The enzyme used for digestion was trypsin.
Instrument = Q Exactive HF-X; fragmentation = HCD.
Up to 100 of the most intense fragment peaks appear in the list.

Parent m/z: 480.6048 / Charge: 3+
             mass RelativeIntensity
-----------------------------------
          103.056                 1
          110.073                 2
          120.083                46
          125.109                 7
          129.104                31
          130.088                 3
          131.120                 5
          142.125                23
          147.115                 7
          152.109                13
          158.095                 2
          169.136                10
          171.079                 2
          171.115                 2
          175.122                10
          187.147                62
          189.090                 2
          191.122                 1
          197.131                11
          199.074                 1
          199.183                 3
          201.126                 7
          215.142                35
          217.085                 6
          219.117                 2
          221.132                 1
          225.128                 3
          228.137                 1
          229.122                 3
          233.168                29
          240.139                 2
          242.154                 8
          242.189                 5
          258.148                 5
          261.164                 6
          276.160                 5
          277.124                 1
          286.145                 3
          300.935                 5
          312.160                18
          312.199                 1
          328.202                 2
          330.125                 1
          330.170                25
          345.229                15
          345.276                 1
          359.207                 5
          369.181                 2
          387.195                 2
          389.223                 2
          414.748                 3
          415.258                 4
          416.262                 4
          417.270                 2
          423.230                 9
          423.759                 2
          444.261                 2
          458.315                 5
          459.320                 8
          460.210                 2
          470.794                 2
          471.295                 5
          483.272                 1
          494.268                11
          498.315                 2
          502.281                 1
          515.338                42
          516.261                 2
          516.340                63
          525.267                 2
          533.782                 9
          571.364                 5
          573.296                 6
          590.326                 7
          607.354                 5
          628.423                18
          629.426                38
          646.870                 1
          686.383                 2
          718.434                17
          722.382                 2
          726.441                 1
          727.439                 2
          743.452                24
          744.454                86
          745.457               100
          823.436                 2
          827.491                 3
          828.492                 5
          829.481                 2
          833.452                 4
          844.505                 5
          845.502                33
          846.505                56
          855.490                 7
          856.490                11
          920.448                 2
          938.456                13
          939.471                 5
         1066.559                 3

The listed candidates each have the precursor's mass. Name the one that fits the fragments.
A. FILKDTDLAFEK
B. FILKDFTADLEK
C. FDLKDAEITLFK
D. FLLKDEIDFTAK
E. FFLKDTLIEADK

Option A.

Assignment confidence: 99%
Fragment matches: 120.083: immonium F, 129.104: y1-18, 233.168: a2, 938.456: y8, 494.268: y4, 423.230: y3, 533.782: y9(2+), 147.115: y1, 590.326: y10(2+), 261.164: b2, 276.160: y2, 258.148: y2-18, 607.354: y5, 833.452: b7, 130.088: y1-17, 1066.559: y9, 722.382: y6, 823.436: y7, 525.267: y9-17(2+), 920.448: y8-18, 646.870: y11(2+)
Likely co-fragmented peptide: LTDLGLGLR (2+), giving 175.122: y1, 215.142: b2, 330.170: b3, 345.229: y3, 458.315: y4, 515.338: y5, 628.423: y6, 743.452: y7, 844.505: y8